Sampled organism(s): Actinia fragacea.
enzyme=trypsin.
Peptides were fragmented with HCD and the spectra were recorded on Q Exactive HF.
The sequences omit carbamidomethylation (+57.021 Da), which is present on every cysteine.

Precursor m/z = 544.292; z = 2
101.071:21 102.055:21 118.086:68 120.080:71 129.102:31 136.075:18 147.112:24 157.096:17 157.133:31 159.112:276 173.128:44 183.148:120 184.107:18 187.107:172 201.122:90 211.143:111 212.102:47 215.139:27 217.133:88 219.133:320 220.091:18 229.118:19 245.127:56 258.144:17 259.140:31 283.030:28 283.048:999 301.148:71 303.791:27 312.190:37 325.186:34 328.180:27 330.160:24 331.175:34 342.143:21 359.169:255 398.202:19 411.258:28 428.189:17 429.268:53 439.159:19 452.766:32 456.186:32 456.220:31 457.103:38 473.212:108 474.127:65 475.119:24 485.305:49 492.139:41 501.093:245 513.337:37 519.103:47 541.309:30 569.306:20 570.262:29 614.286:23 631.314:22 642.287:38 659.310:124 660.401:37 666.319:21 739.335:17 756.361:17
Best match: SVNPFNPITV
Match confidence: very strong
Not ruled out: none in contention
Chemical formula: C50H78N12O15 | Explained intensity: 41% | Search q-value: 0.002 | Source protein: Gelsolin-like protein 1 (LOC116300251, A0A6P8IEX9) | Position in protein: 345-354 | Observed mass: 1086.569 Da | Termini: one end was not made by the enzyme | Order not fixed by the main ion series: S1-V2, F5-N6
What each peak is:
101.071 21 ?
102.055 21 ?
118.086 68 y1
120.080 71 immonium F
129.102 31 ?
136.075 18 ?
147.112 24 ?
157.096 17 ?
157.133 31 ?
159.112 276 a2
173.128 44 ?
183.148 120 ?
184.107 18 ?
187.107 172 b2
201.122 90 y2-H2O
211.143 111 ?
212.102 47 ?
215.139 27 ?
217.133 88 ?
219.133 320 y2
220.091 18 ?
229.118 19 ?
245.127 56 ?
258.144 17 ?
259.140 31 ?
283.030 28 ?
283.048 999 ?
301.148 71 b3
303.791 27 ?
312.190 37 internal PIT
325.186 34 internal NPI
328.180 27 ?
330.160 24 ?
331.175 34 ?
342.143 21 ?
359.169 255 internal NPF
398.202 19 b4
411.258 28 y4-H2O
428.189 17 ?
429.268 53 y4
439.159 19 ?
452.766 32 ?
456.186 32 ?
456.220 31 internal PFNP
457.103 38 ?
473.212 108 internal NPFN
474.127 65 ?
475.119 24 ?
485.305 49 ?
492.139 41 ?
501.093 245 ?
513.337 37 ?
519.103 47 ?
541.309 30 ?
569.306 20 internal PFNPI
570.262 29 ?
614.286 23 ?
631.314 22 a6
642.287 38 b6-NH3
659.310 124 b6
660.401 37 ?
666.319 21 ?
739.335 17 b7-NH3
756.361 17 b7